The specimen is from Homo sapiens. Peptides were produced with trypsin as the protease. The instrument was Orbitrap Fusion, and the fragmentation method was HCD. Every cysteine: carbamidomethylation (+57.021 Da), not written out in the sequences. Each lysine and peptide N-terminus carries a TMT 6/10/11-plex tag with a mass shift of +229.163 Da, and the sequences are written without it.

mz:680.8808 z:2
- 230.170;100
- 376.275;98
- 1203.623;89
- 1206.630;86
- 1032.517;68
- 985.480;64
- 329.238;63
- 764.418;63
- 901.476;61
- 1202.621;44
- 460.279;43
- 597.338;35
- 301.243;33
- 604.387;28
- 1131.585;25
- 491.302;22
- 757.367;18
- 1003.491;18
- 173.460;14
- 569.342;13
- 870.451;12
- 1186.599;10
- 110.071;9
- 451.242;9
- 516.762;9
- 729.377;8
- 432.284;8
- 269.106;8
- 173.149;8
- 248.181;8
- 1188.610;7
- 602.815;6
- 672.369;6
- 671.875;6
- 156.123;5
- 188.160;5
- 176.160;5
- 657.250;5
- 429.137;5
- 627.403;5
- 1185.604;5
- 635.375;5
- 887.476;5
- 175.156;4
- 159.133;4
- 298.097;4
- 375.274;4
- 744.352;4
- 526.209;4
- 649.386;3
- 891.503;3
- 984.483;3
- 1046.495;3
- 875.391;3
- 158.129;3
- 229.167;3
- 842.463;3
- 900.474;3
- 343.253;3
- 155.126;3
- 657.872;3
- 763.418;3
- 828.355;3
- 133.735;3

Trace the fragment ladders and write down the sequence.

Neutral mass 1359.747 Da (precursor m/z 680.8808, 2+).

y series from the C-terminal end, starting value H2O + H+ (19.018):
y1 376.275: +357.257 = K(+229.16)
y2 491.302: +115.027 = D
y3 604.387: +113.085 = L/I
y4 764.418: +160.031 = C(+57.02)
y5 901.476: +137.058 = H
y6 1032.517: +131.041 = M
Remainder from the last y ion to MH+: 328.24 = V with the terminal +229.16

The b series is read from the N-terminus and starts from a proton (1.007):
b1 329.238: +328.231 = V with the terminal +229.16
b2 460.279: +131.041 = M
b3 597.338: +137.059 = H
b4 757.367: +160.029 = C(+57.02)
b5 870.451: +113.084 = L/I
b6 985.480: +115.029 = D
From the end of the b ladder to the whole peptide (MH+, less water): 357.26 = K(+229.16)

The spectrum is assigned to VMHCLDK, calculated mass 1359.741 Da. The mass differences alone cannot distinguish L from I.

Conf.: 99%
What each peak is:
  110.071 immonium H
  230.170 whole tag
  269.106 int MH
  298.097 int HC
  301.243 a1+
  329.238 b1+
  376.275 y1+
  429.137 int MHC
  432.284 a2+
  451.242 y5++
  460.279 b2+
  491.302 y2+
  516.762 y6++
  526.209 int HCLD
  569.342 a3+
  597.338 b3+
  604.387 y3+
  671.875 precursor-H2O++
  672.369 precursor-NH3++
  729.377 a4+
  757.367 b4+
  764.418 y4+
  842.463 a5+
  870.451 b5+
  901.476 y5+
  985.480 b6+
  1032.517 y6+